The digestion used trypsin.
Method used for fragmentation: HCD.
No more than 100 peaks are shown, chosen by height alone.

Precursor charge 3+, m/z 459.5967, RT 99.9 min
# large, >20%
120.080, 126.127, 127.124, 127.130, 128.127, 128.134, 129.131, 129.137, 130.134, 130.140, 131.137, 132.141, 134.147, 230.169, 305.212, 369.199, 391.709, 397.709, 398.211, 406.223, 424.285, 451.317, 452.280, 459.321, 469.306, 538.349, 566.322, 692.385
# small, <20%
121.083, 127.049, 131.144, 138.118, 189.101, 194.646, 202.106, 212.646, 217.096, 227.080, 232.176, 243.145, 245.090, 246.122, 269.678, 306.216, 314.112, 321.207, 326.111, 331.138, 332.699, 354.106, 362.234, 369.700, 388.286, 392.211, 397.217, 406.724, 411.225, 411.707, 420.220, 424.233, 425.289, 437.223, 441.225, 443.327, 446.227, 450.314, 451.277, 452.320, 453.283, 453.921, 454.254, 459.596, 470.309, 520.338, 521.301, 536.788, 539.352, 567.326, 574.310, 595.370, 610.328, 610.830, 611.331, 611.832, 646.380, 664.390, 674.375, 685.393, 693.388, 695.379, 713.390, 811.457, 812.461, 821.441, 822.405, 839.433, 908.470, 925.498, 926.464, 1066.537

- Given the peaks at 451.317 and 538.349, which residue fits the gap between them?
  Spacing 87.032 -> serine (S), residue mass 87.032.

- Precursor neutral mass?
  (m/z − 1.00728) × 3 = 1375.768 Da.

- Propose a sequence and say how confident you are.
  [+304.2071]-FNFS[-18.0106]GSK[+304.2071]
Match confidence: highly likely, 90%

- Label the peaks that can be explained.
  120.080 = F immonium | 121.083 = F immonium iso1 | 126.127 = reporter ion | 127.049 = int(S[-18.0106]G) | 127.124 = reporter ion | 127.130 = reporter ion | 128.127 = reporter ion | 128.134 = reporter ion | 129.131 = reporter ion | 129.137 = reporter ion | 130.134 = reporter ion | 130.140 = reporter ion | 131.137 = reporter ion | 131.144 = reporter ion | 132.141 = reporter ion | 134.147 = reporter ion | 189.101 = int(FS[-18.0106]-CO) | 217.096 = int(FS[-18.0106]) | 269.678 = y2 2+ | 305.212 = cleaved tag | 306.216 = cleaved tag iso1 | 331.138 = int(NFS[-18.0106]) | 332.699 = y4 2+ | 424.285 = a1 | 425.289 = a1 iso1 | 451.317 = y1 | 452.280 = b1 | 452.320 = y1 iso1 | 453.283 = b1 iso1 | 453.921 = p-NH3 3+ | 454.254 = p-NH3 3+ iso1 | 459.596 = p 3+ | 520.338 = y2-H2O | 538.349 = y2 | 539.352 = y2 iso1 | 566.322 = b2 | 567.326 = b2 iso1 | 595.370 = y3 | 646.380 = y4-H2O | 664.390 = y4 | 685.393 = a3 | 695.379 = b3-H2O | 713.390 = b3 | 811.457 = y5 | 812.461 = y5 iso1 | 822.405 = b5-NH3 | 839.433 = b5 | 925.498 = y6 | 926.464 = b6

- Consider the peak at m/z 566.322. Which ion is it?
  The annotation at m/z 566.322 is b2, which stands for the first 2 residues (FN), charge 1+.